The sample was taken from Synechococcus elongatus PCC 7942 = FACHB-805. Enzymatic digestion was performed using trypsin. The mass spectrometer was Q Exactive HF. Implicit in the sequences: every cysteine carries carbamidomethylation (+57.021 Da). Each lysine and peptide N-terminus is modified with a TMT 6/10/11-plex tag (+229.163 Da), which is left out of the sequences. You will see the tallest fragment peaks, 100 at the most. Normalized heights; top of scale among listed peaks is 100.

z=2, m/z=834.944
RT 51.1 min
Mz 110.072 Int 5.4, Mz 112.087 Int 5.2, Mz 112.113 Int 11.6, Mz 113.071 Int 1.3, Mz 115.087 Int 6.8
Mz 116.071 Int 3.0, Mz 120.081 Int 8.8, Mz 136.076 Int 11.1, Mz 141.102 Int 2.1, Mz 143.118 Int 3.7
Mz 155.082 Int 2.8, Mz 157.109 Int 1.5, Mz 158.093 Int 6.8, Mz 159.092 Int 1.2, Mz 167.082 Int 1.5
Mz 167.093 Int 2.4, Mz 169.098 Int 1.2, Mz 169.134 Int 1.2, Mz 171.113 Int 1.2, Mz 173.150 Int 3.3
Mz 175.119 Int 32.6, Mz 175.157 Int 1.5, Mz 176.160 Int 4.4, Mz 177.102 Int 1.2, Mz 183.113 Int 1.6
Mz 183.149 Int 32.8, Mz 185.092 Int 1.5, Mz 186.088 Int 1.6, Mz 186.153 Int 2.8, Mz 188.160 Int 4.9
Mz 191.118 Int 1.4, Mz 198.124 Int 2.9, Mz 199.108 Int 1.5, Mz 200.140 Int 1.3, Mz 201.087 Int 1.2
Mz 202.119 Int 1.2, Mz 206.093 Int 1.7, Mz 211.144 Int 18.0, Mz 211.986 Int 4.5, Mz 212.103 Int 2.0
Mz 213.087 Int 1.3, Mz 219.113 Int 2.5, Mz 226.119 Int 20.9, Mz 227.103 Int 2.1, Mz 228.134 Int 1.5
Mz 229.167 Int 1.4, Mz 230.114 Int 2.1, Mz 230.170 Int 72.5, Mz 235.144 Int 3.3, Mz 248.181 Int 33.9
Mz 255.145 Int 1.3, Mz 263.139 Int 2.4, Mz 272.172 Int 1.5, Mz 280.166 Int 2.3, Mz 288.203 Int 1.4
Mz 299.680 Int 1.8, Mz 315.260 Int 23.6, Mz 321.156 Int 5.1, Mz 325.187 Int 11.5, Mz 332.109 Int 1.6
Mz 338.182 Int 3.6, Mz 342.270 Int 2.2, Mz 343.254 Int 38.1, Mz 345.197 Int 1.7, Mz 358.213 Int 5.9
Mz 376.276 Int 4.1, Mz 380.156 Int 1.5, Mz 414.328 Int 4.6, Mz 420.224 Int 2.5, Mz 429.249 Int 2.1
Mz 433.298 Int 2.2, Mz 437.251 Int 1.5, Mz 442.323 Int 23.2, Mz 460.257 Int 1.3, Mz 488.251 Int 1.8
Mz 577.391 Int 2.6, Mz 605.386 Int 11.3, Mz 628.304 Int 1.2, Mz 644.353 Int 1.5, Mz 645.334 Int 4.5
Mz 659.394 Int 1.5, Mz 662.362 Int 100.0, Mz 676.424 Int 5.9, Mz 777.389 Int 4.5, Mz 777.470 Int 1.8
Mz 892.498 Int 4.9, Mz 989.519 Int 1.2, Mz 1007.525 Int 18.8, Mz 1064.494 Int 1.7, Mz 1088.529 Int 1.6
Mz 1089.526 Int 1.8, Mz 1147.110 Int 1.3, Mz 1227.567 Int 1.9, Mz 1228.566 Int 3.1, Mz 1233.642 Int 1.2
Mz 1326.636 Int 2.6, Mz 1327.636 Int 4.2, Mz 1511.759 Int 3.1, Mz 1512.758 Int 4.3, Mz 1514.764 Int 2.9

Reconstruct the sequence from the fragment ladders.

The precursor, m/z 834.944 with charge state 2+, has neutral mass 1667.873 Da.

y series, read from the C-terminus, beginning at water plus a proton (19.018):
y1 175.119: +156.101 = R
y2 338.182: +163.063 = Y
y3 437.251: +99.069 = V
y5 662.362: +225.111 = perhaps P + Q (order unknown)
y6 777.389: +115.027 = D
y 1064.494: +287.105 = an unassigned stretch
y 1227.567: +163.073 = Y
y 1326.636: +99.069 = V
What remains between the final y ion and the whole peptide (MH+)? 342.24 = L/I with the terminal +229.16

Starting from a proton (1.007), the b series reads from the N-terminus:
b1 343.254: +342.247 = L/I with the terminal +229.16
b2 442.323: +99.069 = V
b3 605.386: +163.063 = Y
b4 676.424: +71.038 = A
b5 777.470: +101.046 = T
b6 892.498: +115.028 = D
b7 1007.525: +115.027 = D

These steps get as far as LVYATDD{225.111}VYR, leaving the gaps open. L stands for leucine or isoleucine, which have the same mass.

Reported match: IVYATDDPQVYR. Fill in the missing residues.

- PQ: calculated 225.111, observed 225.111
Its calculated mass is 1667.872 Da, and the precursor gives 1667.873.

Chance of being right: 99%
Fragment matches:
  112.087 imm R-NH3
  136.076 imm Y
  157.109 y1-H2O
  158.093 y1-NH3
  175.119 y1
  185.092 int. DP-CO
  198.124 int. PQ-CO
  200.140 int. QV-CO
  213.087 int. DP
  226.119 int. PQ
  228.134 int. QV
  230.170 intact tag
  235.144 int. VY-CO
  263.139 int. VY
  315.260 a1
  321.156 y2-NH3
  325.187 int. PQV
  332.109 int. TDD
  338.182 y2
  343.254 b1
  414.328 a2
  420.224 y3-NH3
  437.251 y3
  442.323 b2
  488.251 int. PQVY
  577.391 a3
  605.386 b3
  645.334 y5-NH3
  662.362 y5
  676.424 b4
  777.389 y6
  777.470 b5
  892.498 b6
  989.519 b7-H2O
  1007.525 b7
  1064.494 y9
  1227.567 y10
  1326.636 y11
  1327.636 y11 iso1